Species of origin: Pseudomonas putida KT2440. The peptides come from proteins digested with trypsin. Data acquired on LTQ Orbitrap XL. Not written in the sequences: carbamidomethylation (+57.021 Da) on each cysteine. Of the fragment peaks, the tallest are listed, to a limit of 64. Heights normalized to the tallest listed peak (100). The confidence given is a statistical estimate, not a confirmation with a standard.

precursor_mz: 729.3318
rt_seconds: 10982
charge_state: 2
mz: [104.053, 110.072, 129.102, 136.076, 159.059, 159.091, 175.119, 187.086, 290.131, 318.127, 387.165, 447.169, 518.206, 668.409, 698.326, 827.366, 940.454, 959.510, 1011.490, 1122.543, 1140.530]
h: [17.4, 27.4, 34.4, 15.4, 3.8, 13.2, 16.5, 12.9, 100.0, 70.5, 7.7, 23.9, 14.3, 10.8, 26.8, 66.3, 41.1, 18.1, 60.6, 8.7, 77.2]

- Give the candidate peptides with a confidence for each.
  1) MWEAIETYMQR (very high)

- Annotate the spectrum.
  y1 (175.119) | y5 (698.326) | y6 (827.366) | y7 (940.454) | y8 (1011.490) | y9 (1140.530) | b2 (318.127) | b3 (447.169) | b4 (518.206) | a2 (290.131) | internal-WEA (387.165) | imm M (104.053) | imm Y (136.076) | imm W (159.091)

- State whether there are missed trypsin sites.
  The peptide contains none.

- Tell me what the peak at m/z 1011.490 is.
  That peak, m/z 1011.490, is y8: the last 8 residues (AIETYMQR), charge 1+.

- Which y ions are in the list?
  y1, y5, y6, y7, y8 and y9.

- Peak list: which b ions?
  b2, b3 and b4.